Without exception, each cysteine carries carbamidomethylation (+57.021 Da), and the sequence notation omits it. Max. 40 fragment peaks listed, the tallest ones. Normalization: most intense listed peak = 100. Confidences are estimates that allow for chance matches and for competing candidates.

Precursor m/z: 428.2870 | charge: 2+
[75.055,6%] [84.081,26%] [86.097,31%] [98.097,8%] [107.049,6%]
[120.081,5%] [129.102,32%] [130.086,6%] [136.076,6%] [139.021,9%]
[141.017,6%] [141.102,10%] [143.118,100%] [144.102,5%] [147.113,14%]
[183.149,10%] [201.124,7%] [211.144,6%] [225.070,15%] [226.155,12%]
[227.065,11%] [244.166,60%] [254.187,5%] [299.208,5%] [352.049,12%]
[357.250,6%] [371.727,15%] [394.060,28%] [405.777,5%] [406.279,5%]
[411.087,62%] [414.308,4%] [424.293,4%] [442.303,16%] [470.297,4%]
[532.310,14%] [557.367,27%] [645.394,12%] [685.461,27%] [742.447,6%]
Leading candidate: (+42.01)-KKSLPIK
Confidence in the match: 0.95
Runners-up: (+42.01)-KKSLIPK (0.05)
Elemental formula: C40H74N10O10
Matched intensity: 42%
Cleavages seen: 4 of 6
Observed mass: 854.559 Da
Fragment assignments for the first candidate: 147.11 (y(1)), 357.25 (y(3)), 557.37 (y(5)), 685.46 (y(6)), 299.21 (b(2)), 129.10 (y(1)-18), 130.09 (y(1)-17), 143.12 (a(1)), 84.08 (imm. K-17), 86.10 (imm. L/I)

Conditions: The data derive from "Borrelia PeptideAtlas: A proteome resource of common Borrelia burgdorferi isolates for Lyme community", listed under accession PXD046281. Taxon: Borreliella burgdorferi. Sample conditions: run type: fraction series; strain: B31-5A4; extract: total proteome, high pH reversed-phase fractionation; fraction: fraction 7.